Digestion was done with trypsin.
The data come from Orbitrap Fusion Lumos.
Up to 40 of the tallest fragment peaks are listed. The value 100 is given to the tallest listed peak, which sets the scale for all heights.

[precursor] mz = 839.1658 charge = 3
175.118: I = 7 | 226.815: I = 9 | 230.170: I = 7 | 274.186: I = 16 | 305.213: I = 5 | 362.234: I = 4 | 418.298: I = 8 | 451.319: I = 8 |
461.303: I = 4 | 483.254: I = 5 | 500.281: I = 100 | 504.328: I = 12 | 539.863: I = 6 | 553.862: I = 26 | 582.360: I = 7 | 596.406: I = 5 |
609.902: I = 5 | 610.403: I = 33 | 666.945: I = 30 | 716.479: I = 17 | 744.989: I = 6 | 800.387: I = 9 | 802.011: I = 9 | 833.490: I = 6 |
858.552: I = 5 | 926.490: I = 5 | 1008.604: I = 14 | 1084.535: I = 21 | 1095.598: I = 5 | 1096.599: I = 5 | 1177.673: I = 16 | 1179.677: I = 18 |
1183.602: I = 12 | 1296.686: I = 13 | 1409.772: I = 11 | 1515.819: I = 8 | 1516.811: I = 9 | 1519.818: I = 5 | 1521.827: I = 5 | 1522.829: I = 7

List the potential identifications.
[+304.2071]-GVNK[+304.2071]VILVGNLGQDPEVR
P(correct): 0.99
Competing matches: n/a

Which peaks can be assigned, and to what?
175.118 = y1 | 274.186 = y2 | 500.281 = y4 | 800.387 = y7 | 1084.535 = y10 | 1183.602 = y11 | 1296.686 = y12 | 1409.772 = y13 | 362.234 = b1 | 461.303 = b2 | 504.328 = b4 2+ | 553.862 = b5 2+ | 610.403 = b6 2+ | 666.945 = b7 2+ | 716.479 = b8 2+ | 744.989 = b9 2+ | 802.011 = b10 2+ | 858.552 = b11 2+ | 1008.604 = b14 2+ | 483.254 = y4-NH3 | 833.490 = p-NH3 3+ | 305.213 = intact tag

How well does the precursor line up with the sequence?
Calculated m/z: 839.1666; error: -0.9 ppm.

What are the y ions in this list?
y1, y2, y4, y7, y10, y11, y12 and y13.